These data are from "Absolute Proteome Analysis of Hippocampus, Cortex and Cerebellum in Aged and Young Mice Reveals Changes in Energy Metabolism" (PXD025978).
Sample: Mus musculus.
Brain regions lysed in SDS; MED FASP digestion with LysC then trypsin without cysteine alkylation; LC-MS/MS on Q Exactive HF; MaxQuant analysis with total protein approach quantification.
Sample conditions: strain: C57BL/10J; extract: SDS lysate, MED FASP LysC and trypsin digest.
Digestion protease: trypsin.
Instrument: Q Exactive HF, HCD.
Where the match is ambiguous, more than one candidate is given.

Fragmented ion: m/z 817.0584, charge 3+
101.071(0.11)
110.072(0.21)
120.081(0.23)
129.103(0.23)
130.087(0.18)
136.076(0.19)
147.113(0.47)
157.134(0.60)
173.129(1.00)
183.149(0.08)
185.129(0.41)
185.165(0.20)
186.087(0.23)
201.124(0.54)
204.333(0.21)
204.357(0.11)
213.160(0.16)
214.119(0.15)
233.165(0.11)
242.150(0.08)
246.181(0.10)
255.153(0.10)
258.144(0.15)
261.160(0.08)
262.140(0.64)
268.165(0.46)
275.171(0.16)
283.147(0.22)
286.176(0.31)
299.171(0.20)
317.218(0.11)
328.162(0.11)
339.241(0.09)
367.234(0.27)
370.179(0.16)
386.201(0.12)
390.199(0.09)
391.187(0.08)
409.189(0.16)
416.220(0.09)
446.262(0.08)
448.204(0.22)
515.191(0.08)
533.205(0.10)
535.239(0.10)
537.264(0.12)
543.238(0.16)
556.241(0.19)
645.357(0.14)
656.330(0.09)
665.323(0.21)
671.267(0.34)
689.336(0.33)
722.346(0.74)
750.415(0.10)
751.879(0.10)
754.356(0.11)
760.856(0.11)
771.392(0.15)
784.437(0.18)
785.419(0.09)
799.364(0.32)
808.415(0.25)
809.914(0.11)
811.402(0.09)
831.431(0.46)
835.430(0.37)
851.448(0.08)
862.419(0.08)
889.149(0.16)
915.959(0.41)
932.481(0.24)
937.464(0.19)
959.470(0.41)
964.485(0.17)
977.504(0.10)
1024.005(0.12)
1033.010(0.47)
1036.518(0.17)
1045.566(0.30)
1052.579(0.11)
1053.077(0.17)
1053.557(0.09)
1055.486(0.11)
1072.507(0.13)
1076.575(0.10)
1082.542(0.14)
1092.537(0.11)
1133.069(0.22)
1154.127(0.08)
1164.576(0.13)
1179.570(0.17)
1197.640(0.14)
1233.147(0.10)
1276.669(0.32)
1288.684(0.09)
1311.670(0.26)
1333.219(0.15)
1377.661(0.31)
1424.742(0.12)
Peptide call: GSDCGIVNVNIPTSGAEIGGAFGGEK (90%)
Modified residues: none | Formula: C103H165N29O38S | Calculated mass: 2448.1591 Da | Precursor mass error: -2.3 ppm | Matched intensity: 21% | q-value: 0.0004 | Species: Mus musculus
Interpreted peaks: y8 at 722.346; y1 at 147.113; y9 at 835.430; y15++ at 689.336; y15 at 1377.661; y1-H2O at 129.103; immonium F at 120.081; y7 at 665.323; y1-NH3 at 130.087; y13 at 1179.570; y10 at 964.485; y2-H2O at 258.144; b11 at 1072.507; y5 at 537.264; y12 at 1092.537; b11-NH3 at 1055.486; b6 at 533.205; y4 at 390.199; b6-H2O at 515.191
Further peaks fit a co-eluting peptide: AITVFSPDGHLFQVEYAQEAVK, charge 3, m/z 817.09; its peaks: b2 at 185.129; y2 at 246.181; b3 at 286.176; y3 at 317.218; y4 at 446.262; y6 at 645.357; y7 at 808.415; y8 at 937.464; y12 at 1424.742